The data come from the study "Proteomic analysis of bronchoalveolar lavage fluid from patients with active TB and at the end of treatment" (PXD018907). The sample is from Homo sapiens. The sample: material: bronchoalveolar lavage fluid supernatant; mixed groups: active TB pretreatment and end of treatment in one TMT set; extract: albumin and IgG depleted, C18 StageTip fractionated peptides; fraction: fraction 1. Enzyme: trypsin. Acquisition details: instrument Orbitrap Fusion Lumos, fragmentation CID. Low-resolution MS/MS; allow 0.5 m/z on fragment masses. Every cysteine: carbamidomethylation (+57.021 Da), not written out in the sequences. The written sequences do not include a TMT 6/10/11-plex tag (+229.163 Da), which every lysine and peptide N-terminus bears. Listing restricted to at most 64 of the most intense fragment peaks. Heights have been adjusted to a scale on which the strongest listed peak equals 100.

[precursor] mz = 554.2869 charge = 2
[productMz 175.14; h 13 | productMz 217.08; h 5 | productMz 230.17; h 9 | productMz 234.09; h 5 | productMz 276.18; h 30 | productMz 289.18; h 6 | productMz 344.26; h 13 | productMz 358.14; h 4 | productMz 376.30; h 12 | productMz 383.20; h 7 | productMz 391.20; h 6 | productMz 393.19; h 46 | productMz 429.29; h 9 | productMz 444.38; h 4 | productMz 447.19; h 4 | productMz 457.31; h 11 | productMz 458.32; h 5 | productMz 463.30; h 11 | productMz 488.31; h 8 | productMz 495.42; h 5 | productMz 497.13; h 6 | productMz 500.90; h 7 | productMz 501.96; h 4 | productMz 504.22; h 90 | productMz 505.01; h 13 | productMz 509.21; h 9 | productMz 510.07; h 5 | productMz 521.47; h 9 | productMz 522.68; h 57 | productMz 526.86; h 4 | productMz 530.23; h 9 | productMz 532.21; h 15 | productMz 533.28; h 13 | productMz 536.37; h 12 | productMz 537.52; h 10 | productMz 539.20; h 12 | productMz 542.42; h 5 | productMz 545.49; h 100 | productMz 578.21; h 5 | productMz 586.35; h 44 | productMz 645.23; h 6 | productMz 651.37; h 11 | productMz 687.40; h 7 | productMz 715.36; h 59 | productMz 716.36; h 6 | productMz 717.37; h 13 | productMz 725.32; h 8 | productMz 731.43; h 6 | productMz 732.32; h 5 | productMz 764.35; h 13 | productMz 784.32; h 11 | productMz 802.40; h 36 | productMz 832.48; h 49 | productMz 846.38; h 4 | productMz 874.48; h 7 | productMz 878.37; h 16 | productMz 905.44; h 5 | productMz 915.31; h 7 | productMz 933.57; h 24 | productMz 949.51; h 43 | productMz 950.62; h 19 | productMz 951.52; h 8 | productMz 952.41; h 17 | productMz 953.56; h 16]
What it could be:
1. NIEESMR 99%
PTMs: only the fixed ones
Formula: C42[13C]4H79N12[15N]O16S
Monoisotopic mass: 1106.5593 Da
Bonds covered: 6 of 6
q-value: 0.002
Species: Homo sapiens
Identified fragments: 175.14 -> y1+, 289.18 -> y2-NH3+, 344.26 -> b1+, 393.19 -> y3+, 429.29 -> a2+, 457.31 -> b2+, 545.49 -> precursor-H2O++, 586.35 -> b3+, 651.37 -> y5+, 687.40 -> a4+, 715.36 -> b4+, 716.36 -> b4+ iso1, 764.35 -> y6+, 784.32 -> b5-H2O+, 802.40 -> b5+, 905.44 -> a6+, 933.57 -> b6+